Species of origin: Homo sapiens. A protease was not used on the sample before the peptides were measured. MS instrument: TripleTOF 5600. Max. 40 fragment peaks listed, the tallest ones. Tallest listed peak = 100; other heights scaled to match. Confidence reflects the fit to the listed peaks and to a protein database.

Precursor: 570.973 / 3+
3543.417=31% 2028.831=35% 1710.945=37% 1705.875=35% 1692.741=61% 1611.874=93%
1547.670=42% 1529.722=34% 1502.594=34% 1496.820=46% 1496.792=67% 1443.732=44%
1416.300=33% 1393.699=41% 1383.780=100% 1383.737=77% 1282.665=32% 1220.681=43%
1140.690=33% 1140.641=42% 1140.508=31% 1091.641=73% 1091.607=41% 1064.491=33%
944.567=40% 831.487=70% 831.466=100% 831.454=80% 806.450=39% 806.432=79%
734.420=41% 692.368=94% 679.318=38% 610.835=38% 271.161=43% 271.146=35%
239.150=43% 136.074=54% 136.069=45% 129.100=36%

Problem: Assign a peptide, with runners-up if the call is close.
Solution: VDIYEFLPSKRKTD
Estimated probability: 99%

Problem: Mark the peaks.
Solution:
y6 734.420
y7 831.466
y8 944.567
y9 1091.607
y10 1220.681
y10++ 610.835
y11 1383.737
y11++ 692.368
y12 1496.820
y13 1611.874
y13++ 806.432
b9 1064.491
immonium Y 136.074

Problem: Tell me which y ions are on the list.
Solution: y6, y7, y8, y9, y10, y11, y12 and y13.

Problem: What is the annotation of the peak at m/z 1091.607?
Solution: The annotation at m/z 1091.607 is y9, which stands for the last 9 residues (FLPSKRKTD), charge 1+.